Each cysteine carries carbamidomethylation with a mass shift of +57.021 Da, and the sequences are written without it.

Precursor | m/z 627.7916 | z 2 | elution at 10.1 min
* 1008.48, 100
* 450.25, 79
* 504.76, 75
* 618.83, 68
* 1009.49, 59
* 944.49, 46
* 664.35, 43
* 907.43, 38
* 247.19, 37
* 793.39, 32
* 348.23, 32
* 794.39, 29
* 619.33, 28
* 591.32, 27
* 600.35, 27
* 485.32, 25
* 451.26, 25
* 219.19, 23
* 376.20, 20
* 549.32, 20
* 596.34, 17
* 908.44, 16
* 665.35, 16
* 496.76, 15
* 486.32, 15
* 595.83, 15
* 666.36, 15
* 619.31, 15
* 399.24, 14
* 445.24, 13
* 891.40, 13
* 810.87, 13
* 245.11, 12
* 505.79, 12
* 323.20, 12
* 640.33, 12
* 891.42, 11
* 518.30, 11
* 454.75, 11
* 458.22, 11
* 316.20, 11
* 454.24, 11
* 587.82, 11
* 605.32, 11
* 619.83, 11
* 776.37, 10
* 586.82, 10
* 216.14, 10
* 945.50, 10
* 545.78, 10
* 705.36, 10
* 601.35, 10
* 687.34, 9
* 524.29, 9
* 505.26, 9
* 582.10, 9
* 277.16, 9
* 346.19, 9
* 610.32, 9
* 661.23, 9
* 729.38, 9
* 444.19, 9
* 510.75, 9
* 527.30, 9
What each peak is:
- y9+, 1008.48
- y4+, 450.25
- y9++, 504.76
- p-H2O++, 618.83
- y9+ iso1, 1009.49
- y6+, 664.35
- y8+, 907.43
- b2+, 247.19
- y7+, 793.39
- b3+, 348.23
- b5+, 591.32
- y4+ iso1, 451.26
- a2+, 219.19
- y3-NH3+, 376.20
- y5+, 549.32
- y8+ iso1, 908.44
- y6+ iso1, 665.35
- b4-NH3+, 445.24
- y8++, 454.24
- y7-NH3+, 776.37
- b4-H2O+, 444.19
Plausible peptides:
1. FVTNEDVGAM(ox)R: almost certain, 99%
PTMs: oxidation on M10; Chemical formula: C52H83N15O19S; Calculated monoisotopic mass: 1253.5710 Da; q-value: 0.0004; Measured neutral mass: 1253.569 Da; Peptide ends: one end was not made by the enzyme; Order not shown by the fragments: F1-V2, G8-R11

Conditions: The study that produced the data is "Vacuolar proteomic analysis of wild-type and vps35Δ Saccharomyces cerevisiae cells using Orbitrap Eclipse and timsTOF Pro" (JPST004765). The material is from Saccharomyces cerevisiae. Sample details: strain: BY4741; material: isolated vacuoles; genotype: wild type; time: stationary phase. Digest: trypsin. The fragment scans are low resolution (about ±0.5 m/z).